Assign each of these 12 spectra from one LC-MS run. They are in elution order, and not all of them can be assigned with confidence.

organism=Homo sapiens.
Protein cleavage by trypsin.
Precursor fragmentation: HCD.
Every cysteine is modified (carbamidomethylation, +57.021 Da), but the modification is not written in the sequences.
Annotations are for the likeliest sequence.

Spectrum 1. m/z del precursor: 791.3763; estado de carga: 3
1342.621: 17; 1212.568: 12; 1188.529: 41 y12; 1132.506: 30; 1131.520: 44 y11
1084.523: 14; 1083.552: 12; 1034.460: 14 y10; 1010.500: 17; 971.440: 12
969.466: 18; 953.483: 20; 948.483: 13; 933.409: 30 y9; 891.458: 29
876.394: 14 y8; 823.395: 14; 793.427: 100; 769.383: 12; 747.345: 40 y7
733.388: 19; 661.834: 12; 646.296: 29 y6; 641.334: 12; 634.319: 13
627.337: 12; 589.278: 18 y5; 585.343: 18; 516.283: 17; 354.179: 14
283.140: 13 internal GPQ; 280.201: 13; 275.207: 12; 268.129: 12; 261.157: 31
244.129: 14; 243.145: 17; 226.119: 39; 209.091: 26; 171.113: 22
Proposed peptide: (+43.01)-TGPPGPPGVVGPQGPTGETGPMGER [probable]
Error: -6.6 ppm; Bonds covered: 8 of 24; Protein: Collagen alpha-1(V) chain (COL5A1, P20908); Order not shown by the fragments: T1-Q13, P21-R25

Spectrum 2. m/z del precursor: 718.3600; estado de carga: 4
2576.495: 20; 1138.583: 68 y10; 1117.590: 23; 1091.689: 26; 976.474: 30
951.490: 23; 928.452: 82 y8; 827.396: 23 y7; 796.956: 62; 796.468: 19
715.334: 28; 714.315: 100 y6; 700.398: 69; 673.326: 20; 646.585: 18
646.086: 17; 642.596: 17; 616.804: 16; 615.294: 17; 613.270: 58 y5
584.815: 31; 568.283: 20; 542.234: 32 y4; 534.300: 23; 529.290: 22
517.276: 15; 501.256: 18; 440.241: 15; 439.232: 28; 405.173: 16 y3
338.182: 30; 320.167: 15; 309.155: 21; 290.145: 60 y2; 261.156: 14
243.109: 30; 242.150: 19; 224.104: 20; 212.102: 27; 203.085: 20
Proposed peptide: GSSGPTQINQVVSHPNQPLTITAHDDR with an M+1 precursor [uncertain]; alternatively GSSGPTQIN(+0.98)QVVSHPNQPLTITAHDDR [outside chance]; alternatively GSSGPTQINQ(+0.98)VVSHPNQPLTITAHDDR [outside chance]; alternatively GSSGPTQINQVVSHPN(+0.98)QPLTITAHDDR [outside chance]

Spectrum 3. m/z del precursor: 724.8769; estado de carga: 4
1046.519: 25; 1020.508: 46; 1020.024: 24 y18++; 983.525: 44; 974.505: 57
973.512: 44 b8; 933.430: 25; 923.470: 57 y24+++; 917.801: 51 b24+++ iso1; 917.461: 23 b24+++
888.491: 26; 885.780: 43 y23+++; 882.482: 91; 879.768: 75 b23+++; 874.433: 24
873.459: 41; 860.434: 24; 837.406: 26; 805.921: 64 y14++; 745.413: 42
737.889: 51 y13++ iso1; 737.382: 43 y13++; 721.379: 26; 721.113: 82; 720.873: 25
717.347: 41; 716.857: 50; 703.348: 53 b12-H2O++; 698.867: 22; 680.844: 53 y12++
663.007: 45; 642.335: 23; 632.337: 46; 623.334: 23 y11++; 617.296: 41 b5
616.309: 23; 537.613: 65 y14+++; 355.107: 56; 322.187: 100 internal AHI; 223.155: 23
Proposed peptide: KLEMDLKDLEAHIDSANKNRDEAIK [probable]
Error: +0.9 ppm; Bonds covered: 11 of 24; Protein: Myosin-9 (MYH9, P35579); Order not shown by the fragments: E3-D5, L6-K7, L9-A11, S15-A23

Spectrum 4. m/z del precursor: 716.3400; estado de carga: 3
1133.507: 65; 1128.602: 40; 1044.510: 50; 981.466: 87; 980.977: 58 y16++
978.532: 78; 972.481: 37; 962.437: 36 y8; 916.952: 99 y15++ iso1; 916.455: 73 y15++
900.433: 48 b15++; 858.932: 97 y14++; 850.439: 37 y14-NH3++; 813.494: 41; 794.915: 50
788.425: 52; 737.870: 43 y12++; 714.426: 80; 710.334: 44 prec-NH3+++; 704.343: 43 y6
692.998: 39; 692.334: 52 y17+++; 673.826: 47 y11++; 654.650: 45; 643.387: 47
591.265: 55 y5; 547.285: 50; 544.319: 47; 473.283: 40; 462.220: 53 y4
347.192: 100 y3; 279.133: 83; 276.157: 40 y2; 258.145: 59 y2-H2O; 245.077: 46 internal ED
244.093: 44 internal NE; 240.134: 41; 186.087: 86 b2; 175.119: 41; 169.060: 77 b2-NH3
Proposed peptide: ANEDELKRLDEELEDAEK with an M+1 precursor [probable]
Bonds covered: 12 of 17; Protein: 26S proteasome non-ATPase regulatory subunit 6 (PSMD6, Q15008); Order not shown by the fragments: E5-L6, R8-D10, E17-K18

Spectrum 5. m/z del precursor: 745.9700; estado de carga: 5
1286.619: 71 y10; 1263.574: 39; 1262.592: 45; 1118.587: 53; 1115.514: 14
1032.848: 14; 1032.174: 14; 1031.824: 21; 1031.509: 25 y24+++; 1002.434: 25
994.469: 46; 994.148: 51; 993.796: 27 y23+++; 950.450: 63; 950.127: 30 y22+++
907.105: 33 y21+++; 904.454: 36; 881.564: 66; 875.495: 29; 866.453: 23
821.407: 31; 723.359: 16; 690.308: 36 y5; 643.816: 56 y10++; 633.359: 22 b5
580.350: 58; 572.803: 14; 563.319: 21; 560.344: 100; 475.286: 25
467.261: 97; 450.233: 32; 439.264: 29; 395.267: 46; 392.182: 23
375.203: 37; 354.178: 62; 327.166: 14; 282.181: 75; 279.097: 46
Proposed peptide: IKDYLLMEEEFIRNQEQMKPLEEKQEEER with an M+1 precursor [uncertain]

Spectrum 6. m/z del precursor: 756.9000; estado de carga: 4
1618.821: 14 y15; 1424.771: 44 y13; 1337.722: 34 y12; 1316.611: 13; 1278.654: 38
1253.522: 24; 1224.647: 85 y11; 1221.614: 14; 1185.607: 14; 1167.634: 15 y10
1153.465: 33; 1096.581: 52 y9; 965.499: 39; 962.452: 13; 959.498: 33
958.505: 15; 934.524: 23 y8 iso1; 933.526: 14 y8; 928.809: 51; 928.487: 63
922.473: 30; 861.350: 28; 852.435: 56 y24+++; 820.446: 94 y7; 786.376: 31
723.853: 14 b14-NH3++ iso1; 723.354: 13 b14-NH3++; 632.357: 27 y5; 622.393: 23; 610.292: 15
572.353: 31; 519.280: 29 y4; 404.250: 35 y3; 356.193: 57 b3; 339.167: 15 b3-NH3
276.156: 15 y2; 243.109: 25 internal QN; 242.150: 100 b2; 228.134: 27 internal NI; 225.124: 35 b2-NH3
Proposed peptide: IQNIGEQGHMALLGHSLGAYISTLDKEK with an M+1 precursor [probable]
Bonds covered: 15 of 27; Protein: Pyridoxal-dependent decarboxylase domain-containing protein 1 (PDXDC1, Q6P996); Order not shown by the fragments: I1-Q2, G5-L13, G14-H15, S22-T23, E27-K28

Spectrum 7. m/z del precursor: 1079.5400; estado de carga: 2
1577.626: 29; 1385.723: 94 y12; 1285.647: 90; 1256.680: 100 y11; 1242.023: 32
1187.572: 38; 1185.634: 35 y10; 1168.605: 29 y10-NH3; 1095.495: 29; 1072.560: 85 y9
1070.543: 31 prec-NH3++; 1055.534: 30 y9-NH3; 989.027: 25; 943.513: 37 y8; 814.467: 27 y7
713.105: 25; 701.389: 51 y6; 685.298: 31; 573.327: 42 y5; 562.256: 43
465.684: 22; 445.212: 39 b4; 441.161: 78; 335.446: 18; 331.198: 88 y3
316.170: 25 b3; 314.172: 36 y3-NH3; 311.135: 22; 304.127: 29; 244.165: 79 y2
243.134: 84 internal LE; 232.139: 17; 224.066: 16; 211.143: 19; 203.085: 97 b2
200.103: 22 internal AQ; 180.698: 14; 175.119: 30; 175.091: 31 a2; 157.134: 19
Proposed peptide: AMLEAQQEALEELQLESPK with an M+1 precursor [favoured]; alternatively AMLEAQ(+0.98)QEALEELQLESPK [outside chance]
Protein: Large ribosomal subunit protein mL40 (MRPL40, Q9NQ50)

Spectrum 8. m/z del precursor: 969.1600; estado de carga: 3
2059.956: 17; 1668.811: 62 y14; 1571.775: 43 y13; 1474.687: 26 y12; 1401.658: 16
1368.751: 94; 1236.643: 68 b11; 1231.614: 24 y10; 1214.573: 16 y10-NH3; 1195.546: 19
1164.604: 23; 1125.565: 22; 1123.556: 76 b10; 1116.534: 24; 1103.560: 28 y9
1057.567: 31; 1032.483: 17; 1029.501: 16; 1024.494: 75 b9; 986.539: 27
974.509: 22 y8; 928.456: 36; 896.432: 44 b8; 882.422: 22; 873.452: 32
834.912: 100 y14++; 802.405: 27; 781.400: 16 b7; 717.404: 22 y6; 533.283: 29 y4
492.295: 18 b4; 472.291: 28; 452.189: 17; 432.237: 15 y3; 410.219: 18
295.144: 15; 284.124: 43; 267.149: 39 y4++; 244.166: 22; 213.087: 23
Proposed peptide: LQIHSMADQVLPPGWQEEQAITWAR with an M+1 precursor [probable]
Bonds covered: 14 of 24; Protein: Diamine oxidase [copper-containing] (AOC1, P19801); Order not shown by the fragments: L1-H4, S5-A7, G14-W15, E18-Q19, A20-I21, W23-R25

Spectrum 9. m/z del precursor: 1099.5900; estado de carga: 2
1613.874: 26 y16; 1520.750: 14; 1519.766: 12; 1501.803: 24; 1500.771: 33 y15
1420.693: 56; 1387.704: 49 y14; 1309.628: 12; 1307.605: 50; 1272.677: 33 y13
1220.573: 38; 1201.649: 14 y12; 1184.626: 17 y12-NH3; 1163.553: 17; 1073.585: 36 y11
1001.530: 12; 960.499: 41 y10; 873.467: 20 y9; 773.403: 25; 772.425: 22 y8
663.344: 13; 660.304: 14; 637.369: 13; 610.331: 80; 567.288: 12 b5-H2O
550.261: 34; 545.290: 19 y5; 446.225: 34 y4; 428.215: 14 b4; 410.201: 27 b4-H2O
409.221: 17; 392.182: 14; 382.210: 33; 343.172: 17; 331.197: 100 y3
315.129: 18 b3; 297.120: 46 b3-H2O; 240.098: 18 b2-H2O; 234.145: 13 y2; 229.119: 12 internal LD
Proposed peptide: EQGLR(+0.98)LLDAQLSTGGIVDPSK [secure]
Error: +2.9 ppm; Bonds covered: 15 of 20; Protein: Plectin (PLEC, Q15149); Order not shown by the fragments: E1-G3, G14-I16, S20-K21

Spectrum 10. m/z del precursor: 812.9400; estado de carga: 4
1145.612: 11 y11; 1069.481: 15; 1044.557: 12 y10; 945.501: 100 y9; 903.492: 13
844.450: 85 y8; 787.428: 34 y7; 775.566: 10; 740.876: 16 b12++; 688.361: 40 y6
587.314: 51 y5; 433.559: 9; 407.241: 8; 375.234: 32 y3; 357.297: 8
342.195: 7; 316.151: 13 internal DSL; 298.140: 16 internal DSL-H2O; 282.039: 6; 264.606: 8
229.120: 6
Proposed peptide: KEEPPRPEFLEQPLLGELTVTGVTPDSLR with an M+1 precursor [probable]
Bonds covered: 9 of 28; Protein: Tenascin-X (TNXB, P22105); Order not shown by the fragments: K1-Q12, P13-L18, P25-D26, S27-R29

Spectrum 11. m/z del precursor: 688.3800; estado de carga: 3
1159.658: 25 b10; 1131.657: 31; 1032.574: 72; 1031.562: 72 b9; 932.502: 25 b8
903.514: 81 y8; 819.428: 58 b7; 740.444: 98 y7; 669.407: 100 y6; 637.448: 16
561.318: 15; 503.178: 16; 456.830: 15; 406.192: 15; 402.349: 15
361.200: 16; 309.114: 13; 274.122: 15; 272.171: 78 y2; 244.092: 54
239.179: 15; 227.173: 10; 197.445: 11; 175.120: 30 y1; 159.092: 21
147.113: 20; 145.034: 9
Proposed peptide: KVADLYELVQYAGNIIPR with an M+1 precursor [probable]
Bonds covered: 8 of 17; Protein: Vacuolar protein sorting-associated protein 35 (VPS35, Q96QK1); Order not shown by the fragments: K1-E7, G13-I16

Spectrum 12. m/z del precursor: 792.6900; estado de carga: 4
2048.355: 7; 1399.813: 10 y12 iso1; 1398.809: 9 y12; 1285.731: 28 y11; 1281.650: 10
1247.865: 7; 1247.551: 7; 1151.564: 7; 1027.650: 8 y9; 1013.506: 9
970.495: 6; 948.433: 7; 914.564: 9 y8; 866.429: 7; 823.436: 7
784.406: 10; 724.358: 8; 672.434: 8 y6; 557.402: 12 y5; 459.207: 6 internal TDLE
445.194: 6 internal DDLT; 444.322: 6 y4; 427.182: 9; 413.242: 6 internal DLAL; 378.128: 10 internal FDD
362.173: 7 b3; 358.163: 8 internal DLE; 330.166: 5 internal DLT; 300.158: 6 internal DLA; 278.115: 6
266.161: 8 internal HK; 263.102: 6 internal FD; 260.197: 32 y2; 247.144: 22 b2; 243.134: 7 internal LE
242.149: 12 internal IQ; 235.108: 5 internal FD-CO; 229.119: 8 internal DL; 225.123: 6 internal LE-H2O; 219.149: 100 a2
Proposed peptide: VFDDLTLHKTDLEIQIEELNKDLALLK with an M+1 precursor [probable]
Bonds covered: 10 of 26; Protein: Keratin, type I cytoskeletal 20 (KRT20, P35900); Order not shown by the fragments: V1-F2, D4-Q15, N20-K21, A24-L25, L26-K27